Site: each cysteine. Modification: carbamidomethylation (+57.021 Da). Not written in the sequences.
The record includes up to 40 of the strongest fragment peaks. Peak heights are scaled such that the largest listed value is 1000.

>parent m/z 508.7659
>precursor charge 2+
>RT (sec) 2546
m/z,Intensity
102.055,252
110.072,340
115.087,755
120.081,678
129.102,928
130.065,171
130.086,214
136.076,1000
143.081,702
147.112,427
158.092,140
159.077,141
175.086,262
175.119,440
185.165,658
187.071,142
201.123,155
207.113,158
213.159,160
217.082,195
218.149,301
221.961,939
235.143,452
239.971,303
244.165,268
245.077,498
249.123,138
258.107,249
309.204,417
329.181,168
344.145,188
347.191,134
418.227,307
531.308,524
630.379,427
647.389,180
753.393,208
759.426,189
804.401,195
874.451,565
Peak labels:
- 147.112: y1 +K
- 218.149: y2 +A
- 347.191: y3 +E
- 418.227: y4 +A
- 531.308: y5 +L
- 630.379: y6 +V
- 759.426: y7 +E
- 874.451: y8 +D
- 143.081: b2 +AA
- 258.107: b3 +D
- 129.102: y1-H2O
- 130.086: y1-NH3
- 201.123: y2-NH3
- 329.181: y3-H2O
- 115.087: a2
- 344.145: int DEV
- 102.055: imm. E
Peptide matches:
1. AADEVLAEAK: 99%
Formula: C43H73N11O17 | Monoisotopic mass: 1015.5186 Da | Matched intensity: 45% | Protein: Parafibromin (Cdc73, Q8JZM7) | Protein positions: 127-136

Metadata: Origin (species): Mus musculus. Conditions of this sample: strain: E14 mouse embryonic stem cells; material: cell lysate; genotype: stable expression of human PADI4; extract: cyclic peptide pull-down. Protein digestion was performed with trypsin. Acquired on Q Exactive with HCD.